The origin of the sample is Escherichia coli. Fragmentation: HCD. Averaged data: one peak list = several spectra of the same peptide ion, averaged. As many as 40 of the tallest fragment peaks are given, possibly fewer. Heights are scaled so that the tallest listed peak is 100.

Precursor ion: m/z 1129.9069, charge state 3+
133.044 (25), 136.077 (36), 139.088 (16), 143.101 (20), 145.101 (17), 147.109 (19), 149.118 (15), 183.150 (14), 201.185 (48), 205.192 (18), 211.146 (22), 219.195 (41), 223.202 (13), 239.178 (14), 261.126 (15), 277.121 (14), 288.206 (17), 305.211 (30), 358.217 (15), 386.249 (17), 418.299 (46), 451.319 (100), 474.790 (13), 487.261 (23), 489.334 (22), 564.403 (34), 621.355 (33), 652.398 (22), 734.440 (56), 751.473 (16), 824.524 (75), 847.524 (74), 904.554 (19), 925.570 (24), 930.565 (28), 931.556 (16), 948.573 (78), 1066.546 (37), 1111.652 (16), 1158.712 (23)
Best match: (+304.21)-TSQLITPLFEYSGAC(+57.02)SGC(+57.02)GETPYIK(+304.21)
Est. probability: 0.90
Mods: an iTRAQ 8-plex tag on the N-terminus, carbamidomethylation on C15, carbamidomethylation on C18 and an iTRAQ 8-plex tag on K25 | Theoretical neutral mass: 3386.6988 Da | Cleavages seen: 9 of 24
Labelled peaks: 133.044 (Imm-C(cam)); 136.077 (Imm-Y); 183.150 (internal-PL-CO); 211.146 (internal-PL); 261.126 (internal-PY); 277.121 (internal-FE); 305.211 (tag ion); 358.217 (internal-PLF); 451.319 (y1+); 487.261 (internal-PLFE); 564.403 (y2+); 621.355 (b3+); 734.440 (b4+); 824.524 (y4+); 847.524 (b5+); 925.570 (y5+); 930.565 (b6-H2O+); 931.556 (b6-H2O+ M+1); 948.573 (b6+); 1158.712 (b8+)